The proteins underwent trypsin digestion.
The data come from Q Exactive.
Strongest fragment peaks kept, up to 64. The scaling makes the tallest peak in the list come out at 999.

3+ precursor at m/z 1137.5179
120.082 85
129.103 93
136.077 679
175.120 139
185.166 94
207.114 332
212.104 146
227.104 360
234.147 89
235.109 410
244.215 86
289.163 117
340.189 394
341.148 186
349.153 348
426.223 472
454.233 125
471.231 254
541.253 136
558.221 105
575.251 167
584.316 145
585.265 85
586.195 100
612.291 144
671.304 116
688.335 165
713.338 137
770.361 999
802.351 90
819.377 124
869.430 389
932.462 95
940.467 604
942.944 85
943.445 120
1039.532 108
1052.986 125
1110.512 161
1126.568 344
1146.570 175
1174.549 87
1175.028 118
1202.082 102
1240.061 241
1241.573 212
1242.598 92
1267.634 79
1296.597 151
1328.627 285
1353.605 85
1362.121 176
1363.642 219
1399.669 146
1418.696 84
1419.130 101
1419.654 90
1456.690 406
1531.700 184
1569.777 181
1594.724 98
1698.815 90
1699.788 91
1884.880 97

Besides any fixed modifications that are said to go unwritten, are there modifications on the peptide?
Modifications to report: none.

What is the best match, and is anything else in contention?
YANPEIMIMENGYGEELGASDSVAVGTADHNR (confidence 99%)

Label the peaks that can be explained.
y1: 175.120
y2: 289.163
y3: 426.223
y4: 541.253
y5: 612.291
y6: 713.338
y7: 770.361
y8: 869.430
y9: 940.467
y10: 1039.532
y11: 1126.568
y13: 1328.627
y14: 1399.669
y15: 1456.690
y16: 1569.777
y17: 1698.815
y19: 1884.880
y19++: 942.944
y21++: 1052.986
y24++: 1240.061
y25++: 1296.597
y26++: 1362.121
y29++: 1531.700
b2: 235.109
b3: 349.153
b5: 575.251
b6: 688.335
b7: 819.377
b8: 932.462
y26-NH3++: 1353.605
b5-NH3: 558.221
b6-NH3: 671.304
b7-NH3: 802.351
a2: 207.114
internal NP: 212.104
internal PE: 227.104
internal PEI: 340.189
internal NPE: 341.148
internal NPEI: 454.233
internal PEIM: 471.231
internal PEIMI: 584.316
imm(Y): 136.077
y19++ 13C: 943.445

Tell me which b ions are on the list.
b2, b3, b5, b6, b7 and b8.

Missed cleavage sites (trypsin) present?
It has none.

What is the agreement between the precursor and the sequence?
The calculated m/z equals 1137.5136; accordingly, the error equals +3.7 ppm.

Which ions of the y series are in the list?
y1, y2, y3, y4, y5, y6, y7, y8, y9, y10, y11, y13, y14, y15, y16, y17, y19, y21, y24, y25, y26 and y29.